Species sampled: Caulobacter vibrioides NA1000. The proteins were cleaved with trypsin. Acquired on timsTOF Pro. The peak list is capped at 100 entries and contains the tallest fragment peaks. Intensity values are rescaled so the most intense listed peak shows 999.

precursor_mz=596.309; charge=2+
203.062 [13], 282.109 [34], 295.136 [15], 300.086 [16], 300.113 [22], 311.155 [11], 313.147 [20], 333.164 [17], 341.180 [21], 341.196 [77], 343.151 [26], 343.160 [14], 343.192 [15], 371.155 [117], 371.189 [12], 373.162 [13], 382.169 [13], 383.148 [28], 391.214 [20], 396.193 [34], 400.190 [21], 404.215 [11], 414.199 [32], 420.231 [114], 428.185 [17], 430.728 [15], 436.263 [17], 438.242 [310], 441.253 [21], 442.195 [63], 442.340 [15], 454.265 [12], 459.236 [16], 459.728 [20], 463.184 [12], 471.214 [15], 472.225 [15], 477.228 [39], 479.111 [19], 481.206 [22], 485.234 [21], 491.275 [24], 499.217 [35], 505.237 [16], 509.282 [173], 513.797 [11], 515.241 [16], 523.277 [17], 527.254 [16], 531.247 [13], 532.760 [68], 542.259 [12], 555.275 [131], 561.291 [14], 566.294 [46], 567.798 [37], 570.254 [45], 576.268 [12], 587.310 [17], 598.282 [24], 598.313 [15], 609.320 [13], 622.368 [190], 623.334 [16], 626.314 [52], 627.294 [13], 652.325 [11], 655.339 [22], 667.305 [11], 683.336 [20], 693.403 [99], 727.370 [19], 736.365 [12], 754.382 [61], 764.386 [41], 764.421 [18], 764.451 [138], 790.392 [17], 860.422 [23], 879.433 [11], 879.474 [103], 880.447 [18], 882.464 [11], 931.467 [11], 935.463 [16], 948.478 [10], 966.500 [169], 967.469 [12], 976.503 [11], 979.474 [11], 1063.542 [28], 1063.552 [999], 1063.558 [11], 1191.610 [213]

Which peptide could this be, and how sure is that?
GAPSDAALAPHGK [0.99]

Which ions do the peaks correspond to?
y11 = 1063.552 | y4 = 438.242 | prec = 1191.610 | y6 = 622.368 | y5 = 509.282 | y10 = 966.500 | y8 = 764.451 | internal-PSDAAL = 555.275 | internal-APSD = 371.155 | y9 = 879.474 | y7 = 693.403 | y3 = 341.196 | internal-PSDAA = 442.195 | b9 = 754.382 | b7 = 570.254 | y12 2+ = 567.798 | b6 = 499.217 | b6-H2O = 481.206 | a8 = 655.339 | b8 = 683.336 | b4 = 313.147 | b5 = 428.185 | y11-H2O 2+ = 523.277 | prec-H2O 2+ = 587.310 | b4-H2O = 295.136 | a7 = 542.259 | b9-H2O = 736.365 | y10-H2O = 948.478

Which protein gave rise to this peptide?
ABC transporter, periplasmic component (CCNA_02275, A0A0H3C9E9), residues 147 to 159.

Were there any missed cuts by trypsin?
It has none.

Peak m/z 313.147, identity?
m/z 313.147 corresponds to b4, i.e. the first 4 residues (GAPS), charge 1+.